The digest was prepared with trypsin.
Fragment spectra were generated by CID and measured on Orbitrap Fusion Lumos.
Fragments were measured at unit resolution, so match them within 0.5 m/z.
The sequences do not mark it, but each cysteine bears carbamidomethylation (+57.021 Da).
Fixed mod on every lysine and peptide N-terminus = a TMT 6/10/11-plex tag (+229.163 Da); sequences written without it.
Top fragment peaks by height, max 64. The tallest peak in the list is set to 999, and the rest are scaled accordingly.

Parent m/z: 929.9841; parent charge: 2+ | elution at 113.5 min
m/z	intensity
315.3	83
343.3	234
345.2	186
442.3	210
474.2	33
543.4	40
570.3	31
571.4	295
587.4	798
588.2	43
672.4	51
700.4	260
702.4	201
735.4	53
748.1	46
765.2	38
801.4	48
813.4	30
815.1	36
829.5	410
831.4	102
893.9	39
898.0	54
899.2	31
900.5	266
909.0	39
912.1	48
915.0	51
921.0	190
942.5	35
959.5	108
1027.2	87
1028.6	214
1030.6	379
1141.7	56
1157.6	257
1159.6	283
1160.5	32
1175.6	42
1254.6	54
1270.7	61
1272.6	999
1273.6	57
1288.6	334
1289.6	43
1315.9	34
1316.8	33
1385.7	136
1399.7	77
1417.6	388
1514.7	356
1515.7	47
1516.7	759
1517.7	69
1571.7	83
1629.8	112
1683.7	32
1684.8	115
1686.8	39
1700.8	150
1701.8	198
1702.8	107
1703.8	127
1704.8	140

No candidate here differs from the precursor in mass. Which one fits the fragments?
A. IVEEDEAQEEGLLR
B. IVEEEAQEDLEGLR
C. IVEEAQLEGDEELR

B; IVEEEAQEDLEGLR.

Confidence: 0.99
Assigned peaks: a1 315.3, b1 343.3, y3 345.2, b2 442.3, y4 474.2, a3 543.4, y5-NH3 570.3, b3 571.4, y5 587.4, y5+i 588.2, a4 672.4, b4 700.4, y6 702.4, a5 801.4, y7-H2O 813.4, b5 829.5, y7 831.4, b6 900.5, precursor-H2O^2 921.0, y8-NH3 942.5, y8 959.5, b7 1028.6, y9 1030.6, y10-H2O 1141.7, b8 1157.6, y10 1159.6, y10+i 1160.5, b9-H2O 1254.6, y11-H2O 1270.7, b9 1272.6, b9+i 1273.6, y11 1288.6, y11+i 1289.6, b10 1385.7, y12-H2O 1399.7, y12 1417.6, b11 1514.7, b11+i 1515.7, y13 1516.7, y13+i 1517.7, b12 1571.7, b13 1684.8